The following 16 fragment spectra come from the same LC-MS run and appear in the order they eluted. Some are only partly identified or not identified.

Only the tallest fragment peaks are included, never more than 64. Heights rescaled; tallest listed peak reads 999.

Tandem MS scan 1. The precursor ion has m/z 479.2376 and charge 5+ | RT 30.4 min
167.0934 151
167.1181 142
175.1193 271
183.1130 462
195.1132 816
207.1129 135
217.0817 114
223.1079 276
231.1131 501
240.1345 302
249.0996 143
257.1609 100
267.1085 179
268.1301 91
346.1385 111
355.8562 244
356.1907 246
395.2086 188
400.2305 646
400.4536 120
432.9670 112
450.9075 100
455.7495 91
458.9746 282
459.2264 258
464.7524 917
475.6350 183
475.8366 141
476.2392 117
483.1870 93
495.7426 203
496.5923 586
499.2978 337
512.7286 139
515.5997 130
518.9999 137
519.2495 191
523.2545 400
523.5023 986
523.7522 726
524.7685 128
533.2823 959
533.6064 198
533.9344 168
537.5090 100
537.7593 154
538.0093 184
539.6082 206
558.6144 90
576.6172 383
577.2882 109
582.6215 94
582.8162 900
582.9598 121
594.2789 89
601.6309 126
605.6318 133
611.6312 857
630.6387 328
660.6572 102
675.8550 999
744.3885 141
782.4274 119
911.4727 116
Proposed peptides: {"[+57.0215]-QVQFSEEHWVHESGRPVQR": 0.55, "QVQFSEEH[+57.0215]WVHESGRPVQR": 0.10, "QVQFSEE[+57.0215]HWVHESGRPVQR": 0.05, "QVQFSE[+57.0215]EHWVHESGRPVQR": 0.05}
The doubt is over which residue is modified.
Measured neutral mass: 2391.152 Da
Assigned peaks for the first candidate:
ion	m/z
y11 2+	675.8550
y9 2+	533.2823
y8 2+	464.7524
y10 2+	582.8162
y15 3+	611.6312
y7 2+	400.2305
y12 3+	496.5923
y4	499.2978
y1	175.1193
y9 3+ isotope	356.1907
y9 3+	355.8562
y13 3+	539.6082
b3-H2O	395.2086
p-H2O 5+	475.6350
internal-EH	267.1085
internal-EH-H2O	249.0996
p-NH3 5+	475.8366
y12 2+	744.3885
b8-H2O 2+	512.7286
y9-NH3 2+	524.7685
y14 3+ isotope	582.9598
y7-NH3	782.4274
y8-NH3	911.4727
internal-SE	217.0817
y16 3+	660.6572
y11 3+	450.9075
a2	257.1609
y14 3+	582.6215
internal-SEEH	483.1870
b2-NH3	268.1301
y8-H2O 2+	455.7495

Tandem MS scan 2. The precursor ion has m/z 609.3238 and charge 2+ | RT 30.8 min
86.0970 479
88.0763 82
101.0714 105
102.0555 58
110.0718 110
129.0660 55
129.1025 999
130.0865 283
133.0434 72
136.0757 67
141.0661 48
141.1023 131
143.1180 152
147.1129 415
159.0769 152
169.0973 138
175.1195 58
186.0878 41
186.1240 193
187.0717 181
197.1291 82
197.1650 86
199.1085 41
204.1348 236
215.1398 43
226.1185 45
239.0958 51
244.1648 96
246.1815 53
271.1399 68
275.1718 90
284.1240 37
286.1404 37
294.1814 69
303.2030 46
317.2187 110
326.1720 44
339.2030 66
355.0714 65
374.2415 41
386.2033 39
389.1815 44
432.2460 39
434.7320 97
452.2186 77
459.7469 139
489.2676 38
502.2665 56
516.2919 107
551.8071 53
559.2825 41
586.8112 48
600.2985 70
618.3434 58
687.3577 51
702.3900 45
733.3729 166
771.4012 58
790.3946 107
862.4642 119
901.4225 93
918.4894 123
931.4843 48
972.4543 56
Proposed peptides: {"DALK[+57.0215]DSVDAVK": 0.70, "DALKD[+57.0215]SVDAVK": 0.05}
The doubt is over which residue is modified.
Measured neutral mass: 1216.633 Da
Assigned peaks for the first candidate:
ion	m/z
y1-H2O	129.1025
imm L/I	86.0970
y1	147.1129
y1-NH3	130.0865
b2	187.0717
y7	733.3729
a2	159.0769
y8 2+	459.7469
y8	918.4894
y3	317.2187
y9 2+	516.2919
b8	901.4225
b5	600.2985
y6	618.3434
b9	972.4543
y2	246.1815
y10 2+	551.8071
y4	432.2460
internal-VDA	286.1404

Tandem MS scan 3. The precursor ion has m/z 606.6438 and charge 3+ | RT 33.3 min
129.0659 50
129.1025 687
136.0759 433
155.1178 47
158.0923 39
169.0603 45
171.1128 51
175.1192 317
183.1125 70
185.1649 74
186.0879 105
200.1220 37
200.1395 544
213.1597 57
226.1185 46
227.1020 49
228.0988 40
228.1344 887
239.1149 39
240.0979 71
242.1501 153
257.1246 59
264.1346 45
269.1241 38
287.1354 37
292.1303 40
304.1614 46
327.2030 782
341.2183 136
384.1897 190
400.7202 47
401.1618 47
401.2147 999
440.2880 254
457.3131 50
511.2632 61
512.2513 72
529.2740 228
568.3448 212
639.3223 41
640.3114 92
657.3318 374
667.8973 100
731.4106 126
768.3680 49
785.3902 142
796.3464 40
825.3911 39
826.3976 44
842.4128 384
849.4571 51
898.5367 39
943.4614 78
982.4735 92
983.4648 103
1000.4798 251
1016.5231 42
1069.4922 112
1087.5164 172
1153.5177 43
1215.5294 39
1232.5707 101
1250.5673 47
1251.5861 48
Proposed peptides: {"[+57.0215]-VAVLQYSGTGQQQPER": 0.75}
Measured neutral mass: 1816.910 Da
Assigned peaks:
ion	m/z
y3	401.2147
b2	228.1344
b3	327.2030
a1	129.1025
a2	200.1395
imm Y	136.0759
y7	842.4128
y5	657.3318
y1	175.1192
b4	440.2880
y9	1000.4798
y4	529.2740
b5	568.3448
y3-NH3	384.1897
y10	1087.5164
internal-LQ	242.1501
y6	785.3902
internal-VLQ	341.2183
b6	731.4106
internal-GQ	186.0879
y11-H2O	1232.5707
y9-H2O	982.4735
y5-NH3	640.3114
y8	943.4614
internal-VL-CO	185.1649
y4-NH3	512.2513
y4-H2O	511.2632
internal-QQ	257.1246
internal-VL	213.1597
internal-AV	171.1128
internal-PE	227.1020
y6-NH3	768.3680
y11	1250.5673
y2	304.1614
internal-QP	226.1185
internal-QY-CO	264.1346
y5-H2O	639.3223
internal-QY	292.1303
y7-NH3	825.3911
y1-NH3	158.0923
y2-NH3	287.1354

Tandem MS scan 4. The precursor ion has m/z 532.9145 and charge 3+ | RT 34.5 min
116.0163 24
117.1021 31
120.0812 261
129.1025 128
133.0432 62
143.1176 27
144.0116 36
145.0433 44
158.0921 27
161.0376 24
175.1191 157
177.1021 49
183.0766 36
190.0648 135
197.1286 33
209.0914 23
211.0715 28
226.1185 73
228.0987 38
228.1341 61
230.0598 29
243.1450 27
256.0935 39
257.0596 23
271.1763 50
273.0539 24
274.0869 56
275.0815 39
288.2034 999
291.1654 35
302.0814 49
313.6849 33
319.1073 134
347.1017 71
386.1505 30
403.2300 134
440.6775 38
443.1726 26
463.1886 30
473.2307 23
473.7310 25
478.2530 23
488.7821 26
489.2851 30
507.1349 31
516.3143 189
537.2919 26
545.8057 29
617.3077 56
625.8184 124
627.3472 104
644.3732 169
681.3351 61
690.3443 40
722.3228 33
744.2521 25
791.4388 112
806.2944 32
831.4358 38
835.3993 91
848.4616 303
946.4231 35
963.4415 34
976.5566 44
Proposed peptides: {"[+57.0215]-C[+57.0215]EC[+57.0215]NKGFQLDLR": 0.75}
Measured neutral mass: 1595.722 Da
Assigned peaks:
ion	m/z
y2	288.2034
y7	848.4616
imm F	120.0812
y4	516.3143
y5	644.3732
y1	175.1191
a1	190.0648
y3	403.2300
a2	319.1073
y10 2+	625.8184
y6	791.4388
y5-NH3	627.3472
b2	347.1017
imm C(cam)	133.0432
y11-H2O 2+	681.3351
y10-NH3 2+	617.3077
y2-NH3	271.1763
y8	976.5566
y11 2+	690.3443
internal-C[+57.0215]N	275.0815
y7-NH3	831.4358
y5-H2O 2+	313.6849
b6	806.2944
b3	507.1349
y8 2+ isotope	489.2851
y9 2+	545.8057
y1-NH3	158.0921
internal-NK	243.1450
y8 2+	488.7821
y9-NH3 2+	537.2919

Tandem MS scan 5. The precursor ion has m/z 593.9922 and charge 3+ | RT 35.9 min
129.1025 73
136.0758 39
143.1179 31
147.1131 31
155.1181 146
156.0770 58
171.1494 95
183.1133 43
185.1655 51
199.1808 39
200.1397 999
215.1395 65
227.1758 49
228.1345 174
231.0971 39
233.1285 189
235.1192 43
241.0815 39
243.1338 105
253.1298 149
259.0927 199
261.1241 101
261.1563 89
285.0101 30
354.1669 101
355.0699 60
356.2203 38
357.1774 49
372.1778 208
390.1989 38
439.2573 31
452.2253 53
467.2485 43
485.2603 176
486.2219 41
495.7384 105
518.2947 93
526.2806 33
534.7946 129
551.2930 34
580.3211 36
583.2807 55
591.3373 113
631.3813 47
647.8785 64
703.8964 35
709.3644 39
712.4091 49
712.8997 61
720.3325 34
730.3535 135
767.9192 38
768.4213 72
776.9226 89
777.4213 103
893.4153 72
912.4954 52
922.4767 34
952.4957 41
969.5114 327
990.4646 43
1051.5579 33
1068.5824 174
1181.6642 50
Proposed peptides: {"[+57.0215]-GLEELLVGGSHLKENK": 0.70}
Measured neutral mass: 1778.955 Da
Assigned peaks:
ion	m/z
a2	200.1397
y9	969.5114
internal-LEE	372.1778
internal-EE	259.0927
y9 2+	485.2603
b2	228.1345
y10	1068.5824
y10 2+	534.7946
y11 2+	591.3373
internal-LE	243.1338
y14 2+ isotope	777.4213
internal-LEE-H2O	354.1669
y4	518.2947
y14 2+	776.9226
y2	261.1563
y1-H2O	129.1025
internal-LE-CO	215.1395
y12 2+	647.8785
y8	912.4954
y11	1181.6642
internal-LL	227.1758
b3	357.1774
y5	631.3813
b4	486.2219
y9-NH3	952.4957
internal-LL-CO	199.1808
internal-EE-H2O	241.0815
internal-EE-CO	231.0971
y3	390.1989
internal-ELL	356.2203
y14-H2O 2+	767.9192
y10-NH3 2+	526.2806
y10-NH3	1051.5579
y1	147.1131

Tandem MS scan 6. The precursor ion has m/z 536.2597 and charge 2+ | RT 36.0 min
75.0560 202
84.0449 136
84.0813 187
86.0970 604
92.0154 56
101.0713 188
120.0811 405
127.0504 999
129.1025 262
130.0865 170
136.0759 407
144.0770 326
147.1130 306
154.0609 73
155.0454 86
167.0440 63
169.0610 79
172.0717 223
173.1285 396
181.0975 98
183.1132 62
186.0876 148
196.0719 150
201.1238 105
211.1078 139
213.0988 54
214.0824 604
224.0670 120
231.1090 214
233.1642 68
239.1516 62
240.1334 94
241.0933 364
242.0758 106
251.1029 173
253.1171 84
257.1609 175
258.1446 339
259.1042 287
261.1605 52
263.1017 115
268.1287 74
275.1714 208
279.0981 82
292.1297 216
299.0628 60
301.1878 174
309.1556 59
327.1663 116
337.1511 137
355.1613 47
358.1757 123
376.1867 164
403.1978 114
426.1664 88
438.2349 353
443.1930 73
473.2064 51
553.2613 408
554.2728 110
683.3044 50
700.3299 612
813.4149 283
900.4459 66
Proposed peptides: {"[+57.0215]-NSLFDYQK": 0.85}
Measured neutral mass: 1070.505 Da
Residues the ladder does not order: none
Assigned peaks:
ion	m/z
y5	700.3299
imm L/I	86.0970
y4	553.2613
imm Y	136.0759
imm F	120.0811
internal-SL-CO	173.1285
b2-H2O	241.0933
y3	438.2349
y2-NH3	258.1446
a1	144.0770
y1	147.1130
b2	259.1042
y6	813.4149
y1-H2O	129.1025
b1	172.0717
internal-YQ	292.1297
a2	231.1090
y2	275.1714
imm Q	101.0713
imm K-NH3	84.0813
y2-H2O	257.1609
internal-DY-CO	251.1029
y1-NH3	130.0865
internal-LFD	376.1867
imm Q-NH3	84.0449
internal-FD	263.1017
b2-NH3	242.0758
internal-SL	201.1238
internal-FDY	426.1664
internal-DY	279.0981
y4-H2O 2+	268.1287
internal-LF-CO	233.1642
y7	900.4459
internal-SL-H2O	183.1132
internal-LF	261.1605
y5-NH3	683.3044
b3-NH3	355.1613

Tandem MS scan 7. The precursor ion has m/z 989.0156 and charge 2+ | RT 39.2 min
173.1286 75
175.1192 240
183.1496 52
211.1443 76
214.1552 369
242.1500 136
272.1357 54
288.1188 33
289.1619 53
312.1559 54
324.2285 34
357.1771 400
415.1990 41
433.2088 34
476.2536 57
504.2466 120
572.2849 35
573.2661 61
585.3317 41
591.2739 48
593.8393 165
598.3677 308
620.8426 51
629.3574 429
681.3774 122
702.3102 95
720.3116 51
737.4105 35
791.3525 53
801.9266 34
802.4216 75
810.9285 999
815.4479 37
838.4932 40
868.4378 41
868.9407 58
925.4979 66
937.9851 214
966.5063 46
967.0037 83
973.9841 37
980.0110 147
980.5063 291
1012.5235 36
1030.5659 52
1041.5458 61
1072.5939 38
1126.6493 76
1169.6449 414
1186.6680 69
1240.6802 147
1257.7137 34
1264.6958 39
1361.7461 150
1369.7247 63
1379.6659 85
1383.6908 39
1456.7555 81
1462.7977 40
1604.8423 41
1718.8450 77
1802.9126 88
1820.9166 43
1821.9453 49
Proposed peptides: {"[+57.0215]-ALDFSEAPSFTRPLVNR": 0.70}
Measured neutral mass: 1976.017 Da
Assigned peaks:
ion	m/z
y14 2+	810.9285
y11 2+	629.3574
y10-NH3	1169.6449
b3	357.1771
a2	214.1552
y5	598.3677
p-NH3 2+	980.5063
y1	175.1192
y10 2+	593.8393
p-H2O 2+	980.0110
y11-NH3	1240.6802
b2	242.1500
b4	504.2466
b6-H2O	702.3102
b16	1802.9126
b12	1379.6659
y13-NH3	1456.7555
y15-NH3	1718.8450
internal-PL	211.1443
y14-NH3 2+	802.4216
y10	1186.6680
y12-NH3	1369.7247
b5-H2O	573.2661
y15 2+ isotope	868.9407
a4	476.2536
y2-NH3	272.1357
b7	791.3525
y2	289.1619
internal-PL-CO	183.1496
y11-NH3 2+	620.8426
b5	591.2739
y15 2+	868.4378
y10-NH3 2+	585.3317
y7-NH3	838.4932
y9-NH3	1072.5939
y14-H2O 2+	801.9266
internal-PSFT	433.2088
y11	1257.7137
internal-SEA	288.1188

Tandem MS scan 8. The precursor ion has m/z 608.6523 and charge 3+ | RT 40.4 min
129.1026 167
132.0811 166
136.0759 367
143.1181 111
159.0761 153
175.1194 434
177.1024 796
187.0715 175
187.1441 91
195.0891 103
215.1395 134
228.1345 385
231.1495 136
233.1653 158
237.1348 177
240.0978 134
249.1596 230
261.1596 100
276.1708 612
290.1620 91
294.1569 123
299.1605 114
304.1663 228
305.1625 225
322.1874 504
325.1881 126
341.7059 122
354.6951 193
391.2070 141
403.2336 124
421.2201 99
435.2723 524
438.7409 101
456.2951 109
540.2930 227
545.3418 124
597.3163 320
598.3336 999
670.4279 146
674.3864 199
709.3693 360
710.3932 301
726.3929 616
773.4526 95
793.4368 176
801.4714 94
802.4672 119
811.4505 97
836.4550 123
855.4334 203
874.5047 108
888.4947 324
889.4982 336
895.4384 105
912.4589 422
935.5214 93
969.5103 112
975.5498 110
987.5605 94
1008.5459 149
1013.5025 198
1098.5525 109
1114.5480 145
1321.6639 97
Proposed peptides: {"[+57.0215]-FVVHGLTTGEQYIFR": 0.70}
Measured neutral mass: 1822.935 Da
Assigned peaks:
ion	m/z
y4	598.3336
a1	177.1024
y5	726.3929
a2	276.1708
y3	435.2723
y2	322.1874
y1	175.1194
y7	912.4589
imm Y	136.0759
y5-NH3	709.3693
b5	597.3163
b6	710.3932
b2	304.1663
b4	540.2930
y2-NH3	305.1625
y6	855.4334
y8	1013.5025
internal-VH	237.1348
b7-H2O	793.4368
internal-GE	187.0715
internal-IF-CO	233.1653
internal-TG	159.0761
y9	1114.5480
internal-LT	215.1395
b3	403.2336
internal-VHG	294.1569
b5 2+	299.1605
b9	969.5103
b10	1098.5525
y7-NH3	895.4384
internal-HG	195.0891
internal-IF	261.1596
b7	811.4505
internal-LT-CO	187.1441

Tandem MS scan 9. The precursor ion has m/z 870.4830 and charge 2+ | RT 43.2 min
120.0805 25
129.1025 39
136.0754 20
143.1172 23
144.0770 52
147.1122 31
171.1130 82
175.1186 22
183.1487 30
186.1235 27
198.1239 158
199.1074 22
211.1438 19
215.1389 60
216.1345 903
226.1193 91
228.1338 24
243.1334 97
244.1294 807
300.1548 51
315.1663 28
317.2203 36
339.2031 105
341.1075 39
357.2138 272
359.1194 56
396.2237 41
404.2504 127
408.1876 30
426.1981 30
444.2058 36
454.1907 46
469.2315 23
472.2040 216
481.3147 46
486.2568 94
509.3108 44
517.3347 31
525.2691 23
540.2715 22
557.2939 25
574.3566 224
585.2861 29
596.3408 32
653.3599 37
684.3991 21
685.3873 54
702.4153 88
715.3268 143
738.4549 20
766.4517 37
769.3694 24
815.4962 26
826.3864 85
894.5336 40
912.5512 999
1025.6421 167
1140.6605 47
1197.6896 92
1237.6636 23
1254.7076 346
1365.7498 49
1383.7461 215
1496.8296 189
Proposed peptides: {"[+57.0215]-SVLEGGDIPLQGLSGLK": 0.65}
Measured neutral mass: 1738.951 Da
Assigned peaks:
ion	m/z
y9	912.5512
a2	216.1345
b2	244.1294
y13	1254.7076
b3	357.2138
y6	574.3566
y14	1383.7461
y15	1496.8296
y10	1025.6421
b7	715.3268
y4	404.2504
b3-H2O	339.2031
internal-LE	243.1334
b4	486.2568
y12	1197.6896
b2-H2O	226.1193
y7	702.4153
internal-GL	171.1130
internal-LE-CO	215.1389
internal-EGGD	359.1194
y7-NH3	685.3873
internal-LEG	300.1548
y14-H2O	1365.7498
y11	1140.6605
internal-PLQGL	509.3108
internal-PLQG	396.2237
y9-H2O	894.5336
y1-H2O	129.1025
y3	317.2203
internal-PLQGLS	596.3408
y5	517.3347
y1	147.1122
internal-IP-CO	183.1487
internal-GLSG	315.1663
y8	815.4962
internal-GL-CO	143.1172
b5-H2O	525.2691
y7-H2O	684.3991
internal-IP	211.1438

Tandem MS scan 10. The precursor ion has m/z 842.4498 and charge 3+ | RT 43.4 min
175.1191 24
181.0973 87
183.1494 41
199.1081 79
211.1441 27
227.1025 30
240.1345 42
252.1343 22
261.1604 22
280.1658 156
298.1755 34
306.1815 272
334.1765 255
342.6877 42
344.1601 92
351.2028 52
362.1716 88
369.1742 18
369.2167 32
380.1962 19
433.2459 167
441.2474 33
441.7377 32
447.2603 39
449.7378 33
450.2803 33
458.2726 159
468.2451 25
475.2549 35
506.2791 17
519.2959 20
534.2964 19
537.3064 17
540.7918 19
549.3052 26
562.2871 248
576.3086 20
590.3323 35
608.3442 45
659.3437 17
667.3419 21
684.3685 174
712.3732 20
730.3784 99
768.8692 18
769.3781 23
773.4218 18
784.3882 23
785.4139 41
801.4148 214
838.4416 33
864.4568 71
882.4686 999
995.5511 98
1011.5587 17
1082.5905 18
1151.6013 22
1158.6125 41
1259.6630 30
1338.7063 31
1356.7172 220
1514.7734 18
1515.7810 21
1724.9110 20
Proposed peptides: {"[+57.0215]-LYVEPAAPLSAPTYIPTPEPVSR": 0.75}
Measured neutral mass: 2524.328 Da
Assigned peaks:
ion	m/z
y8	882.4686
a2	306.1815
b2	334.1765
b4	562.2871
y12	1356.7172
b7	801.4148
y6	684.3685
b3	433.2459
y4	458.2726
internal-PLS-H2O	280.1658
b6	730.3784
y9	995.5511
internal-PTY-H2O	344.1601
internal-PTY	362.1716
internal-PT-H2O	181.0973
internal-PT	199.1081
y8-H2O	864.4568
internal-PAA	240.1345
y6 2+	342.6877
internal-PL-CO	183.1494
y10	1158.6125
y7	785.4139
internal-PTYI	475.2549
internal-PLS	298.1755
y4-NH3	441.2474
y8 2+	441.7377
internal-APLS	369.2167
y12-H2O	1338.7063
y11	1259.6630
internal-EP	227.1025
internal-PL	211.1441
y1	175.1191
b11-H2O	1151.6013
y6-NH3	667.3419
y14 isotope	1515.7810
b6-H2O	712.3732
y16	1724.9110
a4	534.2964
y14	1514.7734
internal-EPAA	369.1742
a7	773.4218
b9	1011.5587
internal-PAAPLS	537.3064
b5	659.3437

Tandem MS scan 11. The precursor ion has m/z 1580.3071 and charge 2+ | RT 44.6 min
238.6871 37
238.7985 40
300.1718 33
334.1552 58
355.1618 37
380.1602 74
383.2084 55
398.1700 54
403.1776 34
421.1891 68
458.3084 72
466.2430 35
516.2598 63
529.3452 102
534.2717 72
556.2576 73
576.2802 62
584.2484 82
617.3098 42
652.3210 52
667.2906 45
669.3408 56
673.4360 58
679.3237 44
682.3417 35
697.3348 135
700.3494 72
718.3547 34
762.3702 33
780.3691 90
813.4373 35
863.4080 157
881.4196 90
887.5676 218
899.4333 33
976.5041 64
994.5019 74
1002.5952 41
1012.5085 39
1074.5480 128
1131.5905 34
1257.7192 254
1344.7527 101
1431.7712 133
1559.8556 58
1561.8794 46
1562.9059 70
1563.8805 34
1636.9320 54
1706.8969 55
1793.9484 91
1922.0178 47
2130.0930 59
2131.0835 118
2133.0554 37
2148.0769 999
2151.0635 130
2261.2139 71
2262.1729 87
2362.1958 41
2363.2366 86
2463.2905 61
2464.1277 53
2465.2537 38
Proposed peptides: unassigned
Measured neutral mass: 3158.600 Da

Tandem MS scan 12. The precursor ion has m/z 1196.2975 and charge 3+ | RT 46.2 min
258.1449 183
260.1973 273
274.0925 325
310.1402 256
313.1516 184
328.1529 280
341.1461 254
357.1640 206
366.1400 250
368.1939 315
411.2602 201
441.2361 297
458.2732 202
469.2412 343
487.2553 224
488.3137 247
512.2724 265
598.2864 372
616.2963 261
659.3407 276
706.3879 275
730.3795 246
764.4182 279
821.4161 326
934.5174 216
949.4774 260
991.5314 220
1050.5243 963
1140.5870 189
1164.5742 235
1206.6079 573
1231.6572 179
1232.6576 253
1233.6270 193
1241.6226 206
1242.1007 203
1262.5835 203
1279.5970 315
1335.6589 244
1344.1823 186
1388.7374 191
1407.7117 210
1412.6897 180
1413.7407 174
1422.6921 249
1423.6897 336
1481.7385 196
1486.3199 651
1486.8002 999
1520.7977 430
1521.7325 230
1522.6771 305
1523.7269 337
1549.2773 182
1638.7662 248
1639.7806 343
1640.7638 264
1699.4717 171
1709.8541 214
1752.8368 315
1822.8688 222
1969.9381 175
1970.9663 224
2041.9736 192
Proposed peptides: {"[+57.0215]-LSQTEPVTLIKDIENQTVLKDDDAVFEIDIK": 0.35}
Measured neutral mass: 3585.871 Da
Assigned peaks:
ion	m/z
y26 2+	1486.3199
y13	1520.7977
b5-H2O	598.2864
b4-H2O	469.2412
b3-H2O	368.1939
y11	1279.5970
internal-TEP	328.1529
y6	764.4182
y2	260.1973
b5	616.2963
internal-TEP-H2O	310.1402
y4	488.3137
y10	1164.5742
b4	487.2553
y8	934.5174
y12	1407.7117
y11-NH3	1262.5835
internal-PVTL	411.2602
b2	258.1449

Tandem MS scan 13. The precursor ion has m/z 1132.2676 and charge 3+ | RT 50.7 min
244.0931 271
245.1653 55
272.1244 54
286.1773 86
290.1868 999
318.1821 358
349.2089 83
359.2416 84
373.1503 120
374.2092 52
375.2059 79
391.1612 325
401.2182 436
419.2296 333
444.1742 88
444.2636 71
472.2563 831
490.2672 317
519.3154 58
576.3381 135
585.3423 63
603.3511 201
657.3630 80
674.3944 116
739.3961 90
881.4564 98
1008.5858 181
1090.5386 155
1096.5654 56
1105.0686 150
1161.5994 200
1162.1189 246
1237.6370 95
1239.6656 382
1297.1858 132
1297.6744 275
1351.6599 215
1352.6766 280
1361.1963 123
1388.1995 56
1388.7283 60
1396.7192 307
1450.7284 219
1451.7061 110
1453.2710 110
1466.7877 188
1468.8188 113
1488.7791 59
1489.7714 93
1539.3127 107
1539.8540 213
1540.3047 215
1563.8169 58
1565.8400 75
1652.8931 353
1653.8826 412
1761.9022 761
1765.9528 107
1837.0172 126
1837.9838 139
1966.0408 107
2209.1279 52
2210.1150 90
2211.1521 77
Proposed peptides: {"[+57.0215]-FLTALAQDGVINEEAISVTELDRIYGGLTTK": 0.55}
Measured neutral mass: 3393.781 Da
Assigned peaks:
ion	m/z
a2	290.1868
b4-H2O	472.2563
b3-H2O	401.2182
y15 isotope	1653.8826
y23 2+	1239.6656
b2	318.1821
y15	1652.8931
b3	419.2296
b4	490.2672
y26 2+	1396.7192
y25-NH3 2+	1352.6766
internal-QD	244.0931
b5	603.3511
y21 2+	1161.5994
y13	1466.7877
y9	1008.5858
y20 2+	1105.0686
y6	576.3381
y24 2+	1297.1858
y17	1837.0172
y25 2+	1361.1963
b6	674.3944
y27 2+	1453.2710
y18	1966.0408
y29 2+	1539.3127
y16	1765.9528
y20 isotope	2210.1150
y7	739.3961
internal-NEEA	444.1742
internal-LTA	286.1773
y3	349.2089
y14	1565.8400
b5-H2O	585.3423
y28 2+	1488.7791
y5	519.3154
y20-NH3 2+	1096.5654
y26-NH3 2+	1388.1995
internal-DGV	272.1244
y20	2209.1279

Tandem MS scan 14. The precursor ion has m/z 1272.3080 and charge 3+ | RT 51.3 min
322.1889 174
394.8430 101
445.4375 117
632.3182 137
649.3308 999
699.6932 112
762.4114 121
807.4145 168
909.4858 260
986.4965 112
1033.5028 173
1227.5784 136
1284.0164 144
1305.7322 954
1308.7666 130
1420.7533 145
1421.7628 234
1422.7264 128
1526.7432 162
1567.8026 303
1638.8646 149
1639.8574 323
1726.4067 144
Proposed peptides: {"SSIMAFAVGNKAADQAELEEIAFDPSLVFIPTEFR at M+1": 0.80, "SSIMAFAVGN[+0.9840]KAADQAELEEIAFDPSLVFIPTEFR": 0.05}
Deamidation and a 13C precursor both add about 1 Da.
Measured neutral mass: 3813.902 Da (M+1 peak)
Assigned peaks for the first candidate:
ion	m/z
y5	649.3308
y11	1305.7322
y14 isotope	1639.8574
y13	1567.8026
y7	909.4858
y12 isotope	1421.7628
y2	322.1889
b8	807.4145
b29 2+	1526.7432
y14	1638.8646
y12	1420.7533
y6	762.4114

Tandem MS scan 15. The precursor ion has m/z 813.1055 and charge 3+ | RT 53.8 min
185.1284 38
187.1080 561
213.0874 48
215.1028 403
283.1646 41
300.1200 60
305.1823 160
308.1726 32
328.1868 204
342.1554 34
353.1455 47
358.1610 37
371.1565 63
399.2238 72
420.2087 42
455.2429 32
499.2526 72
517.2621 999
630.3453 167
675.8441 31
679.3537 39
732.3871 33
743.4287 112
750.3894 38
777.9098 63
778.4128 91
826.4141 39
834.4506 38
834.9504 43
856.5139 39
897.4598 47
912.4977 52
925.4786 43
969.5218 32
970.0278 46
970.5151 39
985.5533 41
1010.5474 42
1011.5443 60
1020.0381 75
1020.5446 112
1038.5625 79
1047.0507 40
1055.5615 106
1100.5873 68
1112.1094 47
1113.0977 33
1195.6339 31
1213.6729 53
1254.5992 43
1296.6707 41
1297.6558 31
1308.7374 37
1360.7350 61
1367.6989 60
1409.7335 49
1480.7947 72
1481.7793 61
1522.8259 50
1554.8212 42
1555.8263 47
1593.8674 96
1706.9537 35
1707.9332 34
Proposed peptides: {"DVLATNGVIH[+57.0215]FIDELLIPDSAK": 0.75}
Measured neutral mass: 2436.295 Da
Assigned peaks:
ion	m/z
y5	517.2621
a2	187.1080
b2	215.1028
b3	328.1868
y6	630.3453
y3	305.1823
y18 2+ isotope	1020.5446
y7	743.4287
y19 2+	1055.5615
y13 2+ isotope	778.4128
y18 2+	1020.0381
b4	399.2238
y5-H2O	499.2526
y10	1100.5873
y13 2+	777.9098
internal-PDSA	371.1565
y12	1360.7350
internal-PDS	300.1200
y11	1213.6729
y16 2+	912.4977
internal-PD	213.0874
y13 isotope	1555.8263
y20 2+	1112.1094
y17 2+ isotope	970.0278
y14 2+ isotope	834.9504
y13	1554.8212
y4	420.2087
y9	985.5533
y19-NH3 2+	1047.0507
y8	856.5139
internal-LA	185.1284
y14 2+	834.4506
internal-IDE	358.1610
internal-H[+57.0215]F	342.1554
y17 2+	969.5218
internal-IH[+57.0215]	308.1726
internal-IH[+57.0215]F	455.2429

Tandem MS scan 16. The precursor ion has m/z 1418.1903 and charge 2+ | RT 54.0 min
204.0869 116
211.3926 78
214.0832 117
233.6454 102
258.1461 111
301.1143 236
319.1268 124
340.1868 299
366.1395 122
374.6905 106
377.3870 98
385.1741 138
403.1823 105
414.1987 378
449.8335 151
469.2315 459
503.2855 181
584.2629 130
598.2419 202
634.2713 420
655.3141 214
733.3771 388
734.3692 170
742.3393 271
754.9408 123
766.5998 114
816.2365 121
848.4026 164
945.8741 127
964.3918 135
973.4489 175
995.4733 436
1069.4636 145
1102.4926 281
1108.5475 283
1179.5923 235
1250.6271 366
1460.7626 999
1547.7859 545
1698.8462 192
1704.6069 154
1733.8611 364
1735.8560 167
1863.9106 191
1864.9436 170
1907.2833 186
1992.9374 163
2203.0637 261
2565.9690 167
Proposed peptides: {"[+57.0215]-SSSLSDPLEEWSPIAAIFDTENLEK": 0.75}
Measured neutral mass: 2834.366 Da
Assigned peaks:
ion	m/z
y13	1460.7626
y14	1547.7859
internal-PLEE	469.2315
y8	995.4733
b6	634.2713
y6	733.3771
b4-H2O	414.1987
y11	1250.6271
y15	1733.8611
internal-PLE	340.1868
y9	1108.5475
b10	1102.4926
internal-PLEEWS	742.3393
b3-H2O	301.1143
y10	1179.5923
internal-PLEEW	655.3141
y4	503.2855
b9	973.4489
y7	848.4026
b3	319.1268
b2-H2O	214.0832
y2-H2O	258.1461
internal-SLSD	403.1823

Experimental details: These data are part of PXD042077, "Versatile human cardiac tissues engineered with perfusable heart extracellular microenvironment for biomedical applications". The sample comes from Sus scrofa domesticus. Conditions of this sample: material: decellularized heart extracellular matrix hydrogel. The sample was digested using trypsin. Measured on Q Exactive HF (HCD).